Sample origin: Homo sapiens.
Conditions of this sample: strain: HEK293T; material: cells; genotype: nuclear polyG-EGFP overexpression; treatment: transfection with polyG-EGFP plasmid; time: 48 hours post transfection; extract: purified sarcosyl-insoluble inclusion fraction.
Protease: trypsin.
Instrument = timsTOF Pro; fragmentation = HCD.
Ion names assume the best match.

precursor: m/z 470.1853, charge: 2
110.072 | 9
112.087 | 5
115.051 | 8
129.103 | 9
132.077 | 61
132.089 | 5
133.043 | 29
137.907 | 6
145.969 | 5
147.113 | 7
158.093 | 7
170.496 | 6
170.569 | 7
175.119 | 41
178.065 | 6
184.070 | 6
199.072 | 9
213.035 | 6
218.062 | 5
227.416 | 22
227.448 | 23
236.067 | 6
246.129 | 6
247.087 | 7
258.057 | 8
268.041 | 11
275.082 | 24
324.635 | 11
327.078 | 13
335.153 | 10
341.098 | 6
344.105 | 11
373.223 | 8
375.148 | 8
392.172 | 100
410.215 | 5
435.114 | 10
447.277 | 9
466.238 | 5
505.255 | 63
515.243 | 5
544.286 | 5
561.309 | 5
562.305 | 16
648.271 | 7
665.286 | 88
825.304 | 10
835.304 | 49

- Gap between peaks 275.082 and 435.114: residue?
  The residue mass of cysteine (C) with carbamidomethylation is 160.031, which matches the gap of 160.032.

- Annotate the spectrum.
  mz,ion
112.087,Imm-R-17
133.043,Imm-C(cam)
158.093,y1-17
175.119,y1
218.062,internal GC(+57.02)
247.087,a2
258.057,b2-17
275.082,b2
324.635,y5-17^2
335.153,y2
375.148,y3-17
392.172,y3
435.114,b3
505.255,y4
648.271,y5-17
665.286,y5
825.304,y6

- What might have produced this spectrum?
  - NC(+57.02)C(+57.02)IGC(+57.02)R: 99%

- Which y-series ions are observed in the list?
  y1, y2, y3, y4, y5 and y6.

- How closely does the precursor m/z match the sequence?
  By calculation the m/z is 470.1833, which means an error of +4.2 ppm.

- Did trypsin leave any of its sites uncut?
  It has none.

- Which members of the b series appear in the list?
  b2 and b3.